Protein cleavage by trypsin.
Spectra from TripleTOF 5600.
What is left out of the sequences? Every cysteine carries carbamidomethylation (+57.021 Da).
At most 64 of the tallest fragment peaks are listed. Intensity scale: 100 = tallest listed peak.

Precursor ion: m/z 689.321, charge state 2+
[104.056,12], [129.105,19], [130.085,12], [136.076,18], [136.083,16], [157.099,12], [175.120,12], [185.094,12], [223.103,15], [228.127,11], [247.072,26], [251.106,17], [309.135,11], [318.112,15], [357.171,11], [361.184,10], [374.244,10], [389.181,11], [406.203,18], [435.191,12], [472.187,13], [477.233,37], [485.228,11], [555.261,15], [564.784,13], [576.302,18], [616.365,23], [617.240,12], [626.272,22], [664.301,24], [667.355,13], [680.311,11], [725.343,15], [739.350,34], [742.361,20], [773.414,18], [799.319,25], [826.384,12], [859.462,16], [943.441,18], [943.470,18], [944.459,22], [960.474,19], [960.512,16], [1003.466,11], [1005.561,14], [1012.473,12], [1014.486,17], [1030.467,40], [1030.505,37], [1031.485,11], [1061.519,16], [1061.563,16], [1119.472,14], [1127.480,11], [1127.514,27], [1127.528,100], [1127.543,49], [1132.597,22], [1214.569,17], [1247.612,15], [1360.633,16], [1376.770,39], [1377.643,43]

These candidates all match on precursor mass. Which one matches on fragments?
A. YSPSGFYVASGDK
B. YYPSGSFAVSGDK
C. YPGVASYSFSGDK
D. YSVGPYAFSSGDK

Chosen: A (YSPSGFYVASGDK). b and y ions that find a matching peak: 9 for A, 2 for B, 1 for C and 3 for D.

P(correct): 90%
Peaks accounted for:
1127.543,y11
1377.643,p
1030.467,y10
477.233,y5
739.350,y7
576.302,y6
136.076,imm(Y)
406.203,y4
943.441,y9
251.106,b2
1214.569,y12
555.261,y11-H2O^2
223.103,a2
435.191,b4
1012.473,y10-H2O
130.085,y1-NH3
680.311,p-H2O^2
389.181,int(PSGF)
361.184,y7-H2O^2